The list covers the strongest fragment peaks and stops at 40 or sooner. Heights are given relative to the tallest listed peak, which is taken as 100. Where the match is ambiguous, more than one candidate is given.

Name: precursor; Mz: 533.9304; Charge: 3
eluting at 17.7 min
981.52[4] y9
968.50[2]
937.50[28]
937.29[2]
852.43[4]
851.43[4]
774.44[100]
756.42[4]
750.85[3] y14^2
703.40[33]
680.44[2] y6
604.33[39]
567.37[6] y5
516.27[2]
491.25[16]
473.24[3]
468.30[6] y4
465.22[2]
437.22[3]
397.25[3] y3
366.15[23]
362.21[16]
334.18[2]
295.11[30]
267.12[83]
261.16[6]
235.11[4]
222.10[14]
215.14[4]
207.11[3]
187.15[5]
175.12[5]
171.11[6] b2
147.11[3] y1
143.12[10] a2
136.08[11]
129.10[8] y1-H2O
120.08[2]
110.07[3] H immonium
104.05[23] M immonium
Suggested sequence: VAGDEM(ox)DDAIVAHIK [fairly high]
PTMs: oxidation on M6
Calculated monoisotopic mass: 1598.7610 Da
Precursor error: +5.2 ppm
Backbone bonds with an ion: 8 of 14
From protein: Cell shape-determining protein MreB (mreB, A0A8S0W1K4)
Residues: 179-193
Taxon: Acididesulfobacillus acetoxydans
Measured neutral mass: 1598.769 Da
Probable co-eluting peptide: MYAVIETGGK (2+, m/z 534.78): y3 261.16, b2 295.11, y4 362.21, b3 366.15, y6 604.33, y7 703.40, y8 774.44, y9 937.50

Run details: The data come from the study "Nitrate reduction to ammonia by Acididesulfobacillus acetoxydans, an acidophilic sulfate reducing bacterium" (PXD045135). This one is from Acididesulfobacillus acetoxydans. Sample conditions: strain: DSM 29876; material: cells; medium: anoxic basal medium with glycerol and yeast extract; time: mid-exponential phase; treatment: nitrate as electron acceptor (20 mM nitrate). The proteins were cleaved with trypsin. MS2 spectra: HCD, acquired on Orbitrap Exploris 480.